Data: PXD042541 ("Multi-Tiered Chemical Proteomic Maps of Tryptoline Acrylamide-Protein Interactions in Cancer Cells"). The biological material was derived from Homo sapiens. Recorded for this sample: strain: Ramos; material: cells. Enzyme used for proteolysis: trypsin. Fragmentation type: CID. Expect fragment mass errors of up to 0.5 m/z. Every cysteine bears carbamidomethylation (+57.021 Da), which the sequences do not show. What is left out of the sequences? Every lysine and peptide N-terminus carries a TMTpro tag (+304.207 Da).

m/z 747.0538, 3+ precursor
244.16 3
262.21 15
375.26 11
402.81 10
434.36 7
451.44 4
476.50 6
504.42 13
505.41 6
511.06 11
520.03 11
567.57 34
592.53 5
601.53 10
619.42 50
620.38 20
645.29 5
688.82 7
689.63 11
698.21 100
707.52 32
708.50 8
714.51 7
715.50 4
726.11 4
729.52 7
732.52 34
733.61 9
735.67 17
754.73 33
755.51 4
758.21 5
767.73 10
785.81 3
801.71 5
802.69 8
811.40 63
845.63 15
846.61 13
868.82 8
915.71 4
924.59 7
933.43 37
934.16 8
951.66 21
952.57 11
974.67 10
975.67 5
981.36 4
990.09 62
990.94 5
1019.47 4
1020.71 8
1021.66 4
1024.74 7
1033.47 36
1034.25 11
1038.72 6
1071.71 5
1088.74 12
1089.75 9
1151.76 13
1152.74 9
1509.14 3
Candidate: EASDPFSLNELLDELSR - 99%
Mods: only the fixed ones; Molecular formula: C91[13C]7H156N22[15N]2O35; Precursor mass error: +2.5 ppm; Intensity explained: 73%; Backbone bonds with an ion: 14 of 16; Measured neutral mass: 2238.140 Da; Order taken from the database: A2-D4
Peak annotations:
262.21 y2
375.26 y3
402.81 b5++
434.36 b1
504.42 y4
520.03 b7++
567.57 b8-H2O++
601.53 y10++ or y5-H2O
619.42 y5
620.38 y5 M+1
698.21 b10++
707.52 b4
708.50 b4 M+1
714.51 y6-H2O
732.52 y6
733.61 y6 M+1
754.73 b11++
758.21 y13-H2O++
811.40 b12++
845.63 y7
868.82 b13++
933.43 b14++
951.66 b6
952.57 b6 M+1
974.67 y8
975.67 y8 M+1
1020.71 b7-H2O
1021.66 b7-H2O M+1
1033.47 b16++
1038.72 b7
1071.71 y9-NH3
1088.74 y9
1089.75 y9 M+1
1151.76 b8
1152.74 b8 M+1